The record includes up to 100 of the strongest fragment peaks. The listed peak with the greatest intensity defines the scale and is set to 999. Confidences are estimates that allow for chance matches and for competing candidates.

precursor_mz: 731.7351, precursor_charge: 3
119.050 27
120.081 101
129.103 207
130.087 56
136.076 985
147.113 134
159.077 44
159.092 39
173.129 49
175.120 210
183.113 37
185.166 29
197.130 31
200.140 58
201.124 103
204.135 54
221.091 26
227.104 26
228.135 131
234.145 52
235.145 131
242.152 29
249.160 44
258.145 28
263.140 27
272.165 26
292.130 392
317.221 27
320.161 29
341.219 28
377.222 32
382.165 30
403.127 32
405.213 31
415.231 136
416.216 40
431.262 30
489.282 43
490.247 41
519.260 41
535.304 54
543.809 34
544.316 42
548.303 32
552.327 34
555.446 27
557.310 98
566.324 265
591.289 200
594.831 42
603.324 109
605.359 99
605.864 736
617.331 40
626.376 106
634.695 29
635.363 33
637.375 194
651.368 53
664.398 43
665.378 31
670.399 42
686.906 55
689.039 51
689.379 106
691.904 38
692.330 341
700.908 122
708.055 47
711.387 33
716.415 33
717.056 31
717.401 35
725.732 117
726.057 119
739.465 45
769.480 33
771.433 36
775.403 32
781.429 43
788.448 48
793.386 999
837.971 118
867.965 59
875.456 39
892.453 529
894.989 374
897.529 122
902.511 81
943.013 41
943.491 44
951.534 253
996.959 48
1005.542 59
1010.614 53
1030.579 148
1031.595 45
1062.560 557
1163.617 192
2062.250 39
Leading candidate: AGYLNLRNKTGLVTTTWER 99%
Modified residues: none
Calculated monoisotopic mass: 2192.1702 Da
Precursor mass error: +6.0 ppm
Matched intensity: 64%
Bond coverage: 15 of 18
From protein: DCC-interacting protein 13-beta (APPL2, Q8NEU8)
Organism: Homo sapiens
Observed mass: 2192.183 Da
Annotation: 175.120 (y(1)), 490.247 (y(3)), 591.289 (y(4)), 692.330 (y(5)), 793.386 (y(6)), 892.453 (y(7)), 1005.542 (y(8)), 1062.560 (y(9)), 1163.617 (y(10)), 781.429 (y(13)²⁺), 837.971 (y(14)²⁺), 894.989 (y(15)²⁺), 951.534 (y(16)²⁺), 634.695 (y(16)³⁺), 708.055 (y(18)³⁺), 292.130 (b(3)), 405.213 (b(4)), 519.260 (b(5)), 788.448 (b(7)), 1030.579 (b(9)), 566.324 (b(10)²⁺), 594.831 (b(11)²⁺), 651.368 (b(12)²⁺), 700.908 (b(13)²⁺), 943.013 (y(16)-NH3²⁺), 557.310 (b(10)-H2O²⁺), 691.904 (b(13)-H2O²⁺), 377.222 (a(4)), 725.732 (parent-H2O³⁺), 726.057 (parent-NH3³⁺), 159.077 (int TG), 173.129 (int VT-CO), 183.113 (int VT-H2O), 200.140 (int LN-CO), 201.124 (int VT), 221.091 (int GY), 228.135 (int LN), 341.219 (int LNL), 136.076 (imm Y), 159.092 (imm W)

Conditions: This one is from Homo sapiens. Digested with trypsin. The fragmentation method was HCD.